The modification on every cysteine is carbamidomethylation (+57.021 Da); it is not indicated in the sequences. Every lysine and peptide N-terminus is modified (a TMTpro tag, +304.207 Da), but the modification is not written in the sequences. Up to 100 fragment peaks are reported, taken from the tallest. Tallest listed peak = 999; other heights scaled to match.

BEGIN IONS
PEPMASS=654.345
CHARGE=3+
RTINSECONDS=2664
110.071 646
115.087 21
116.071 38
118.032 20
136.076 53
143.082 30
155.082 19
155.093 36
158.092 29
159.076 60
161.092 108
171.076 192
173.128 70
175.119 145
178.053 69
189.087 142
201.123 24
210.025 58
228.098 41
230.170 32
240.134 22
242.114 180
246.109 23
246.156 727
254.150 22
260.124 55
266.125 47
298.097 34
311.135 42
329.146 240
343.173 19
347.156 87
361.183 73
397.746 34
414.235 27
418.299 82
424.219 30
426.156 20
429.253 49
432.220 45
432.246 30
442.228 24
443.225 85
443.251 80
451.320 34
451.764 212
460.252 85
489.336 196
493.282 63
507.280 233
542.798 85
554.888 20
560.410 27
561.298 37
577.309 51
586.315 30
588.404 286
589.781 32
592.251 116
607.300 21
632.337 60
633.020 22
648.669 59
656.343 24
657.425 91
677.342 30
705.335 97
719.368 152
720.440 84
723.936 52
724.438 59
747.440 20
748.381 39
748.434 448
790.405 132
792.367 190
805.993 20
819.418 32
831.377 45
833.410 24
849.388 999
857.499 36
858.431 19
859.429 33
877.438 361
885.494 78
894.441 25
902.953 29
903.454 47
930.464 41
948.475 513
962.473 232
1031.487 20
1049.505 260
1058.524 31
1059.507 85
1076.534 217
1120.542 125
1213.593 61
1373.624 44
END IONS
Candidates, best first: {"LAVCHQASASATPTSR": "99%"}
Mods: only the fixed ones
Calculated monoisotopic mass: 1960.0121 Da
Backbone bonds with an ion: 13 of 15
Organism: Mus musculus
Precursor neutral mass: 1960.013 Da
Order taken from the database: P13-S15
Fragment annotation: 110.071 (Imm-H), 158.092 (y1-NH3), 159.076 (internal AS), 161.092 (internal TS-CO), 171.076 (internal TS-H2O), 175.119 (y1), 189.087 (internal TS), 228.098 (internal SAS-H2O), 242.114 (internal SAT-H2O), 246.109 (internal SAS), 260.124 (internal SAT), 266.125 (internal HQ), 298.097 (internal CH), 418.299 (b1), 426.156 (internal CHQ), 443.225 (y4-NH3), 443.251 (b5(2+)), 460.252 (y4), 489.336 (b2), 507.280 (b6(2+)), 542.798 (b7(2+)), 560.410 (a3), 561.298 (y5), 577.309 (b8-H2O(2+)), 586.315 (b8(2+)), 588.404 (b3), 607.300 (y12(2+)), 632.337 (y6), 648.669 (p-NH3(3+)), 656.343 (b10-H2O(2+)), 719.368 (y7), 720.440 (a4), 748.434 (b4), 790.405 (y8), 857.499 (a5), 859.429 (y9-H2O), 877.438 (y9), 885.494 (b5), 930.464 (y10-H2O), 948.475 (y10), 1058.524 (y11-H2O), 1059.507 (y11-NH3), 1076.534 (y11), 1213.593 (y12), 1373.624 (y13)

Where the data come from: Species in the dataset: Acyrthosiphon pisum and Mus musculus. Carbonate membrane enrichment, NEM blocking of free cysteines, Lys-C/trypsin digestion, TMTpro labelling, SDC acid precipitation, DTT de-palmitoylation and iodoacetamide alkylation, high-pH RP fractionation into 20 fractions; nanoLC C18, Orbitrap Exploris 480, HCD. Recorded for this sample: material: tissue membrane protein fraction (pooled TMT mix of six tissues); tmt channels: kidney, heart, brain, liver, brown adipose tissue, white adipose tissue (2 replicates each), tissue mixture; extract: SDC-ACE enriched de-palmitoylated peptides; method: TMTpro labelling, high pH RP fractionation, Orbitrap Exploris 480, HCD; fraction: high pH fraction 04. The digestion used trypsin. Fragmentation mode: HCD.